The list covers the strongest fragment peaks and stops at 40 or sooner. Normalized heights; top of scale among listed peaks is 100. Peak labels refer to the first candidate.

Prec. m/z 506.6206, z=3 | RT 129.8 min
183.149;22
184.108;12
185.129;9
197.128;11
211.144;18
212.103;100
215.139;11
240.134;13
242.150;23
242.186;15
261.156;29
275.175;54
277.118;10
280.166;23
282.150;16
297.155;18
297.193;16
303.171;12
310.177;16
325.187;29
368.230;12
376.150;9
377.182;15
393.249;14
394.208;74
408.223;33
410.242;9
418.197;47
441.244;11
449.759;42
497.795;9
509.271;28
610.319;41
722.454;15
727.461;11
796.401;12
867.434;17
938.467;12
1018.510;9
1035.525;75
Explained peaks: 261.156 (y3) | 408.223 (y4) | 509.271 (y5) | 610.319 (y6) | 796.401 (y7) | 867.434 (y8) | 938.467 (y9) | 1035.525 (y10) | 242.150 (b3) | 722.454 (b8) | 240.134 (internal PAA) | 297.193 (internal KPA) | 368.230 (internal KPAA)
Suggested sequence: GLALKPAAWTTFGGK (0.99)
PTMs: none
Elemental formula: C72H112N18O18
Calculated monoisotopic mass: 1516.8402 Da
Precursor mass error: -0.2 ppm
Cleavages seen: 9 of 14
Protein: Methionyl-tRNA formyltransferase (fmt, Q8KCG8)
Neutral mass: 1516.840 Da
Stretches of unproven order: G1-A3, L4-K5, G13-K15

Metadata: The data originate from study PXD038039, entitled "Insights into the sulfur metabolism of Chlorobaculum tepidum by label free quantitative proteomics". Sample: Chlorobaculum tepidum TLS. Experimental condition: material: whole cell lysate; time: 40 hours post incubation. Proteins were digested with trypsin. Fragmentation method: HCD.